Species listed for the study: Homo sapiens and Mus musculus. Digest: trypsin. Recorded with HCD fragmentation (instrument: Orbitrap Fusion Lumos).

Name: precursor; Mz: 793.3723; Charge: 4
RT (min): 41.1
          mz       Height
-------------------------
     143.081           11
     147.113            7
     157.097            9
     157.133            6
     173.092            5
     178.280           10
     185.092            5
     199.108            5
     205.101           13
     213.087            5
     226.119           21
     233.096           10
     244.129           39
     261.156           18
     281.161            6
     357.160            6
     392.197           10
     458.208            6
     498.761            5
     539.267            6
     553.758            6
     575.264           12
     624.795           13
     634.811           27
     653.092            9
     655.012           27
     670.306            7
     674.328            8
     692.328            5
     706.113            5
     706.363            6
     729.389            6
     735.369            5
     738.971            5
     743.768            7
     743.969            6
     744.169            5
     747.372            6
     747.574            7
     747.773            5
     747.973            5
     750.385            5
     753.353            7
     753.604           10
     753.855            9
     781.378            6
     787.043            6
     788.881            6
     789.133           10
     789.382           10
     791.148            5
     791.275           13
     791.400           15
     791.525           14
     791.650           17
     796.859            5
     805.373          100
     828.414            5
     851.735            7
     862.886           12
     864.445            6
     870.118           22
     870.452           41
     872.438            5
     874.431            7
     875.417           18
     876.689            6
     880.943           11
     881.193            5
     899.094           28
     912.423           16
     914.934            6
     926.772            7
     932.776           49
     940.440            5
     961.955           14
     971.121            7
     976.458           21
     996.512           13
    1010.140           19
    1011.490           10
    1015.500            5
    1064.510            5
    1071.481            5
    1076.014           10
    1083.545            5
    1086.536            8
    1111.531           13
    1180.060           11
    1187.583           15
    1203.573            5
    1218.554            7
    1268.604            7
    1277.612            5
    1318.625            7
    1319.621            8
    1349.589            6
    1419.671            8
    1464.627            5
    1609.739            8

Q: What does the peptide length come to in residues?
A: 29 residues in total.

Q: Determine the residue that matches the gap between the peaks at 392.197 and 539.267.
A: The difference is 147.070, which corresponds to phenylalanine (F), residue mass 147.068.

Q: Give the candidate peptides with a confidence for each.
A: AATMTAAGHHAEVVVDPEDERAIEMFMNK (confident, 99%)

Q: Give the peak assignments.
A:
143.081 b2
147.113 y1
173.092 internal AT
185.092 internal DP-CO
205.101 internal TM-CO
213.087 internal DP
226.119 b3-H2O
233.096 internal TM
244.129 b3
261.156 y2
357.160 b4-H2O
392.197 y3
458.208 b5-H2O
539.267 y4
575.264 b12²⁺
624.795 b13²⁺
634.811 y10²⁺
670.306 y5
674.328 b14²⁺
692.328 y11²⁺
781.378 b16²⁺
787.043 y20³⁺
796.859 y13-NH3²⁺
805.373 y13²⁺
851.735 y22³⁺
862.886 y14²⁺
875.417 y23³⁺
899.094 y24³⁺
932.776 y25³⁺
961.955 y16²⁺
976.458 y26³⁺
1010.140 y27³⁺
1011.490 y17²⁺
1076.014 y18²⁺
1111.531 y19²⁺
1180.060 y20²⁺
1609.739 y13

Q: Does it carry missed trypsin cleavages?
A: 1; cleavage was missed after R21.

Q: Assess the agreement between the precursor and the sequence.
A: Compared with the calculated m/z (793.3730), the error amounts to -0.9 ppm.

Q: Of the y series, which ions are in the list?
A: y1, y2, y3, y4, y5, y10, y11, y13, y14, y16, y17, y18, y19, y20, y22, y23, y24, y25, y26 and y27.

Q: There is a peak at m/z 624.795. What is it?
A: The ion b13²⁺ gives the peak at m/z 624.795; it corresponds to the first 13 residues (AATMTAAGHHAEV), charge 2+.